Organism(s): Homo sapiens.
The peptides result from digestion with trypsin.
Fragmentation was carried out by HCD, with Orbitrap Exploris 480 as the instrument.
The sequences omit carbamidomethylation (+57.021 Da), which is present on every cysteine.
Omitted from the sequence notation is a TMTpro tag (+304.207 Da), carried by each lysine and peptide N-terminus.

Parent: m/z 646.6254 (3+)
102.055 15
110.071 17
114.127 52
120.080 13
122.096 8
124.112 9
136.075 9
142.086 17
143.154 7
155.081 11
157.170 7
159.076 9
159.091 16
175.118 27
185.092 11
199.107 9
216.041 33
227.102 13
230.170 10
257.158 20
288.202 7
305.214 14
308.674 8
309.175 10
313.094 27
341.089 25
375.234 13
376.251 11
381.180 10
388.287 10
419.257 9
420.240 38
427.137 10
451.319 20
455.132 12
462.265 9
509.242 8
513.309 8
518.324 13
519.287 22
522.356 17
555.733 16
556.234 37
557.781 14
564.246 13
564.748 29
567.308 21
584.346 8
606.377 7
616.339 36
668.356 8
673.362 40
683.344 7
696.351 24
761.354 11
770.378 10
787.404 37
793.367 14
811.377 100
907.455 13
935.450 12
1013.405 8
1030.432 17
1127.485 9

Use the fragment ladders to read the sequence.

The precursor m/z of 646.6254 at charge 3+ translates to a neutral mass of 1936.854 Da.

In the y series, reading runs from the C-terminus and begins at water plus a proton (19.018):
y1 175.118: +156.100 = R
y2 288.202: +113.084 = L/I
y3 375.234: +87.032 = S
y4 462.265: +87.031 = S
y5 519.287: +57.022 = G
y6 616.339: +97.052 = P
y7 673.362: +57.023 = G
y8 787.404: +114.042 = N
y9 1030.432: +243.028 = Y(+79.97)
y10 1127.485: +97.053 = P
From the last y ion up to MH+: 810.38 = a gap (residues unknown)

Here is the b series, read from the N-terminus and starting from a proton (1.007):
b1 420.240: +419.233 = D with the terminal +304.21
b2 567.308: +147.068 = F
b3 696.351: +129.043 = E
b4 811.377: +115.026 = D

For the matched peptide, DFEDPY(+79.97)NGPGSSLR, the calculated mass is 1936.853 Da. Caveat: nothing in these steps tells L from I.

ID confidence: 99%
Assigned peaks:
811.38,b4
673.36,y7
420.24,b1
787.40,y8
616.34,y6
216.04,imm. Y(ph)
313.09,int PY(+79.97)-CO
175.12,y1
341.09,int PY(+79.97)
696.35,b3
519.29,y5
567.31,b2
1030.43,y9
555.73,y10-NH3^2
102.06,imm. E
305.21,intact tag
793.37,b4-H2O
564.25,y10^2
375.23,y3
120.08,imm. F
455.13,int PY(+79.97)N
155.08,int GP
770.38,y8-NH3
1127.49,y10
462.27,y4
136.08,imm. Y
1013.41,y9-NH3
308.67,y6^2
668.36,a3
288.20,y2